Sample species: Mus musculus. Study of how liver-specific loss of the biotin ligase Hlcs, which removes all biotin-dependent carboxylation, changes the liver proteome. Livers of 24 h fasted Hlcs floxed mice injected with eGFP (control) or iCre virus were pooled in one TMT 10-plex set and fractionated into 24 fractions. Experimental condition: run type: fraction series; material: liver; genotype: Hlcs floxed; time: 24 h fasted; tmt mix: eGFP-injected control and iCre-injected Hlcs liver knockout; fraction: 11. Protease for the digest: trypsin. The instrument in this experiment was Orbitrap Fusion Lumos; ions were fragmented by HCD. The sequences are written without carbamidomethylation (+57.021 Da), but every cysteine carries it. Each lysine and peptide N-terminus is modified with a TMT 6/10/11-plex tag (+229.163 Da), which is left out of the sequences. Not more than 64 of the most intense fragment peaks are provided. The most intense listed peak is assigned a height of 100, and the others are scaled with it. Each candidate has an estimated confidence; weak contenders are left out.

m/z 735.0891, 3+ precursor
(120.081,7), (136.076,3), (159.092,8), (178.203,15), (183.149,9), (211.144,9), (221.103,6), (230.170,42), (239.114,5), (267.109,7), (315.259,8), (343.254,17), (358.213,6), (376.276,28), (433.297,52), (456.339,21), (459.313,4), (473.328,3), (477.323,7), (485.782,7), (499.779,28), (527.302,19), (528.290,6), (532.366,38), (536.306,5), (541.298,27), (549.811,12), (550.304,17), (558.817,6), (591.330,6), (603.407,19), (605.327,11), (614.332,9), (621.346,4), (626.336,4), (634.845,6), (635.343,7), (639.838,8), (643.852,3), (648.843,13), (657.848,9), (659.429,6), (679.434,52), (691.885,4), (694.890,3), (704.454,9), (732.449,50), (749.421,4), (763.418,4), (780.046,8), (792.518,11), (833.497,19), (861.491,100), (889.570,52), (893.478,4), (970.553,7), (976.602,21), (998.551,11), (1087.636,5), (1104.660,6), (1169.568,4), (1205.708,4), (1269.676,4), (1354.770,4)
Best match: IIFEEHTQSPIFVGK [50%]; else IIFEEHTQSPLFVGK [50%]
Fragment ions (first sequence): 861.491: b5; 889.570: y6; 433.297: y2; 679.434: y4; 732.449: b4; 230.170: whole tag; 532.366: y3; 376.276: y1; 499.779: b6²⁺; 541.298: b7-H2O²⁺; 456.339: b2; 976.602: y7; 833.497: a5; 603.407: b3; 550.304: b7²⁺; 343.254: b1; 648.843: b9-H2O²⁺; 792.518: y5; 998.551: b6; 605.327: b8-H2O²⁺; 183.149: int. PI-CO; 704.454: a4; 657.848: b9²⁺; 614.332: b8²⁺; 211.144: int. PI; 315.259: a1; 267.109: int. EH; 970.553: a6; 120.081: Imm-F; 221.103: int. HT-H2O; 1104.660: y8; 358.213: int. PIF; 1087.636: y8-NH3; 239.114: int. HT; 1205.708: y9